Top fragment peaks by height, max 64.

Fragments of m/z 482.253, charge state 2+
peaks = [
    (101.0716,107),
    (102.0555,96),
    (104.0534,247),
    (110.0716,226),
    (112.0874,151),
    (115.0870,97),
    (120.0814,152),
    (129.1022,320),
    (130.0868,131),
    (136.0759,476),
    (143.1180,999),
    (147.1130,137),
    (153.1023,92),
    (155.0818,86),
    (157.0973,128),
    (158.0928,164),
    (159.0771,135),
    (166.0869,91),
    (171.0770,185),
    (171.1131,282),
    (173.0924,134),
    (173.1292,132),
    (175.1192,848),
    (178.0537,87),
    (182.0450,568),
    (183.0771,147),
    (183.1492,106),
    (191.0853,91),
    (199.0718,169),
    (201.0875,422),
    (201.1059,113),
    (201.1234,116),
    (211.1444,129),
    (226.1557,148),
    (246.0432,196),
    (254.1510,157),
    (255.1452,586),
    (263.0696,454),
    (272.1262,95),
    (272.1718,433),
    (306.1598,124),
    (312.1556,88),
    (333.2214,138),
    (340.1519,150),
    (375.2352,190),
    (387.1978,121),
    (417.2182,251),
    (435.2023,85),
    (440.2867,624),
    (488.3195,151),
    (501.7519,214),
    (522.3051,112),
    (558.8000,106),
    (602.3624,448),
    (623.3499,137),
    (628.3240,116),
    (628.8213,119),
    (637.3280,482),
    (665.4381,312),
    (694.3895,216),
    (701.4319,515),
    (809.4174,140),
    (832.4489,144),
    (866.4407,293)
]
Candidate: DM(+15.99)VNITVR
How sure: confident
PTMs: oxidation on M2
Calculated mass: 962.4855 Da
Explained intensity: 23%
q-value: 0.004
From protein: Dynein gamma chain, flagellar outer arm (ODA2, Q39575)
Location: 1707-1714
Precursor neutral mass: 962.491 Da
Peak labels:
175.12  y1
375.24  y3
488.32  y4
602.36  y5
701.43  y6
263.07  b2
158.09  y1-NH3
199.07  b2-CH4SO
104.05  immonium M
112.09  immonium R-NH3

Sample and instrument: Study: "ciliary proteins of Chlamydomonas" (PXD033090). Source organism: Chlamydomonas reinhardtii. Sample details: strain: 21gr (CC-1690, mt+); genotype: wild type; material: cilia. Enzyme: trypsin. Fragment spectra were generated by HCD and measured on Q Exactive HF.